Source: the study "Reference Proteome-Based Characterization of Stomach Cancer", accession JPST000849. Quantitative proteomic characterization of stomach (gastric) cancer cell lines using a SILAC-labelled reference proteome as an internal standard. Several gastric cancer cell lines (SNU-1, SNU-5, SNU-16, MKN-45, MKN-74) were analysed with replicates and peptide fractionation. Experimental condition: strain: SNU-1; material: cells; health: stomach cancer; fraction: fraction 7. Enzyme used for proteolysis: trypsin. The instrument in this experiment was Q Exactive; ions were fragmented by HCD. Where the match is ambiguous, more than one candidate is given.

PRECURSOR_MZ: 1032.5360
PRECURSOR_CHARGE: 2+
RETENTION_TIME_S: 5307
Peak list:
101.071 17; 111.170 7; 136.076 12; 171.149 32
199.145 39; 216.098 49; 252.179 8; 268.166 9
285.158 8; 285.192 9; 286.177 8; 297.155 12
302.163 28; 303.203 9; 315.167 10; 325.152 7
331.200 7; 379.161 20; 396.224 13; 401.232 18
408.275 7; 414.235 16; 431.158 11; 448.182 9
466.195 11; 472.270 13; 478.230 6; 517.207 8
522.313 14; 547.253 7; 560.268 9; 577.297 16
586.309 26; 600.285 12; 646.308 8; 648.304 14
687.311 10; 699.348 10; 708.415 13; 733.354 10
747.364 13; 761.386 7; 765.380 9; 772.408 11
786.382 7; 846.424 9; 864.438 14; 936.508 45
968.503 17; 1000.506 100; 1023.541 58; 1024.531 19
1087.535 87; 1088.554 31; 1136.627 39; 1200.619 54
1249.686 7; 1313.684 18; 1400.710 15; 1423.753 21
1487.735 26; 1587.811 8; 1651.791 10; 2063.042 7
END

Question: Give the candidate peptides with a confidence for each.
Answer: VVSQYSSLLSPMSVNAVM[+15.9949]K[+8.0142]
Certainty: confident, 99%

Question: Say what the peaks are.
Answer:
Q immonium: 101.071
Y immonium: 136.076
a2+: 171.149
b2+: 199.145
int. SQ: 216.098
b3-H2O+: 268.166
int. VNA: 285.158
b3+: 286.177
int. VSQ-H2O: 297.155
y2+: 302.163
int. VSQ: 315.167
int. SQY: 379.161
b4-H2O+: 396.224
y3+: 401.232
b4+: 414.235
int. SQYS: 466.195
y4+: 472.270
int. VSQY: 478.230
y5-CH4SO+: 522.313
b5-NH3+: 560.268
b5+: 577.297
y5+: 586.309
b6-H2O+: 646.308
y7-CH4SO+: 708.415
b7-H2O+: 733.354
y7+: 772.408
b8-H2O+: 846.424
b8+: 864.438
y9-CH4SO+: 936.508
y9+: 1000.506
precursor-H2O++: 1023.541
y10+: 1087.535
y11-CH4SO+: 1136.627
y11+: 1200.619
y12+: 1313.684
y13+: 1400.710

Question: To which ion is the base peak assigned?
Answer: Ion: y9+. m/z: 1000.506. Corresponds to the last 9 residues (PMSVNAVMK), charge 1+.